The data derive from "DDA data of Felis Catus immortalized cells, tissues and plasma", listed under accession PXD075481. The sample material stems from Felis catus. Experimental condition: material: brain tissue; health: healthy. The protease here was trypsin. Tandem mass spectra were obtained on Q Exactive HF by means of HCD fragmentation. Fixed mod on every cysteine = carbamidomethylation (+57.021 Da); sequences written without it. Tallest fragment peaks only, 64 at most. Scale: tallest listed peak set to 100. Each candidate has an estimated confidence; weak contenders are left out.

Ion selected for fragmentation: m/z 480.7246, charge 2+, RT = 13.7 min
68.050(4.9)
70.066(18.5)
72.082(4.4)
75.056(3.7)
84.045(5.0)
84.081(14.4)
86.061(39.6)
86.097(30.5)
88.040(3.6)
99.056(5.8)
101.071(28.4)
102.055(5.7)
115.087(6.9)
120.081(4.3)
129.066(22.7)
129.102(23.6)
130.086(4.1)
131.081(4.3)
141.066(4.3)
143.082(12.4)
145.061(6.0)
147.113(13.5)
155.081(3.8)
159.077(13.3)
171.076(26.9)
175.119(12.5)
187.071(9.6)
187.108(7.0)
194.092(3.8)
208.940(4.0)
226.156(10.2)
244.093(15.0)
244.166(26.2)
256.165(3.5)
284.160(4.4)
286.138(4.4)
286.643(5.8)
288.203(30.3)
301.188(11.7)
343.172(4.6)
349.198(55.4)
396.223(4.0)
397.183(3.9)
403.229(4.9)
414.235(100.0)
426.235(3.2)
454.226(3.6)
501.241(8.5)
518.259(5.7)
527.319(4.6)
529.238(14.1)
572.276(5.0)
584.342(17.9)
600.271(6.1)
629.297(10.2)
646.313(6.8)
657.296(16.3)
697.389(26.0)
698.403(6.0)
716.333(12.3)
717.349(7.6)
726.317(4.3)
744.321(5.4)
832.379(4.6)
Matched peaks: y1 (175.119); y2 (288.203); y3 (403.229); y4 (518.259); y5 (646.313); y6 (717.349); y7 (832.379); b2 (129.066); b3 (244.093); y5-NH3 (629.297); a2 (101.071); immonium Q-NH3 (84.045); immonium L/I (86.097); immonium D (88.040)
Best hit: GADAQDDLR (confidence 99%)
Formula: C37H61N13O17
Calculated monoisotopic mass: 959.4308 Da
Intensity explained: 23%
Backbone bonds with an ion: 7 of 8
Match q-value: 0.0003
Organism: Felis catus